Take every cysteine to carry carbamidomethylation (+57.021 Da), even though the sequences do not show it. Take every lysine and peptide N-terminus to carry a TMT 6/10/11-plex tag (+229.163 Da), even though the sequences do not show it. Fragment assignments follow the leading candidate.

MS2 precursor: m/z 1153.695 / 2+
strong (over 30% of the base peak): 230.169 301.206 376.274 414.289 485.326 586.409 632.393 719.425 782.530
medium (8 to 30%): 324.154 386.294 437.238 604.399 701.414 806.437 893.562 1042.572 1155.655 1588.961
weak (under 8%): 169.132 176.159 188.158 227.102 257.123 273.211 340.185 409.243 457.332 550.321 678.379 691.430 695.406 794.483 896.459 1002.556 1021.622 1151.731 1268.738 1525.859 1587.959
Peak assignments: {"y1": 376.274, "y3": 586.409, "y5": 782.530, "y8": 1151.731, "y12": 1587.959, "y12(2+)": 794.483, "b1": 301.206, "b2": 414.289, "b3": 485.326, "b4": 632.393, "b5": 719.425, "b8": 1042.572, "b9": 1155.655, "b10": 1268.738, "y6-17": 893.562, "y7-17": 1021.622, "b5-18": 701.414, "a1": 273.211, "a2": 386.294, "a3": 457.332, "a4": 604.399, "a5": 691.430, "internal PE": 227.102, "internal QQ": 257.123, "internal PPE": 324.154, "internal PEI": 340.185, "internal PPEI": 437.238, "internal PPEII": 550.321, "internal PPEIIQ": 678.379, "cleaved tag": 230.169}
Best hit: AIAFSPPEIIQQPVPIK, probability 99%
Elemental formula: C104[13C]8H182N22[15N]2O27
Intensity explained: 89%
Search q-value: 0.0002
From protein: Uncharacterized protein (NEMVEDRAFT_v1g241555, A7RYG2)
Species: Nematostella vectensis
Residues whose order the peaks leave open: P6-E8, P13-V14, P15-I16

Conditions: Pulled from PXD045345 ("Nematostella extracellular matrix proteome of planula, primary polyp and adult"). Species sampled: Nematostella vectensis. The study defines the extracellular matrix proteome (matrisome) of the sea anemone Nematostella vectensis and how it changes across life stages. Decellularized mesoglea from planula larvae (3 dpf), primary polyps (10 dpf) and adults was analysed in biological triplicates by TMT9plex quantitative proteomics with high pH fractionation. Sample details: material: decellularized mesoglea (extracellular matrix). The proteins had been digested by trypsin. Spectra from Q Exactive.